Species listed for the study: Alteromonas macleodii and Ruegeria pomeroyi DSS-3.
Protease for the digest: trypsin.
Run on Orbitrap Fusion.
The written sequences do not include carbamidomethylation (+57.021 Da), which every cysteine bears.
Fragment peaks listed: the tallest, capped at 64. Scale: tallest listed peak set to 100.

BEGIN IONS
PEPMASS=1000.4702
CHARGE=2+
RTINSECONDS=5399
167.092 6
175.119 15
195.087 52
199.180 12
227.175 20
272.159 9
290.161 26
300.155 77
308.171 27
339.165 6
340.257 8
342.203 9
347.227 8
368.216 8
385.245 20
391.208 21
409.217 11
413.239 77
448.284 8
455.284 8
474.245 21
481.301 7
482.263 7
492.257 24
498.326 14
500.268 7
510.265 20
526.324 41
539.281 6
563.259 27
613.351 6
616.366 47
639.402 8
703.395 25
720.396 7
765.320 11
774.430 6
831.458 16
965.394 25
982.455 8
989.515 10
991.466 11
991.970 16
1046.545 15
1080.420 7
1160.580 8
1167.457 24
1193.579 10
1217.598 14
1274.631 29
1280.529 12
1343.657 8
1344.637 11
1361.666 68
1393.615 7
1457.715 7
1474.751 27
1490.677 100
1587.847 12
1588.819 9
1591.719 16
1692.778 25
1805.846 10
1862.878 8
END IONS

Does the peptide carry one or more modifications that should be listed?
No, none.

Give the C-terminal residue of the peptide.
Arginine (R)

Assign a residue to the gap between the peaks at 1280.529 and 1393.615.
Here the gap is 113.086, a match for leucine or isoleucine (L/I) with its residue mass of 113.084.

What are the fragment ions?
175.12: y1 +R, 563.26: y4 +VCE, 765.32: y6 +SD, 965.39: y8 +AE, 1080.42: y9 +D, 1167.46: y10 +S, 1280.53: y11 +L, 1393.62: y12 +L, 1490.68: y13 +P, 1591.72: y14 +T, 1692.78: y15 +T, 1805.85: y16 +L, 1862.88: y17 +G, 195.09: b2 +HG, 308.17: b3 +L, 409.22: b4 +T, 510.27: b5 +T, 720.40: b7 +PL, 290.16: b3-H2O, 391.21: b4-H2O, 492.26: b5-H2O, 1217.60: b12-H2O, 167.09: a2, 991.47: prec-H2O²⁺, 991.97: prec-NH3²⁺, 199.18: int(LL-CO), 227.18: int(LL), 272.16: int(GLT)

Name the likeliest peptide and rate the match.
#1 HGLTTPLLSDAESDVCER (confidence 99%)
Another precursor seems to contribute: ADIILISGGNGGTGASPATSIK, 2+, precursor 1000.53. Ions: 300.16: b3, 347.23: y3, 413.24: b4, 526.32: b5, 616.37: y6, 639.40: b6, 703.40: y7, 774.43: y8, 831.46: y9, 1046.55: y12, 1160.58: y13, 1274.63: y15, 1361.67: y16, 1474.75: y17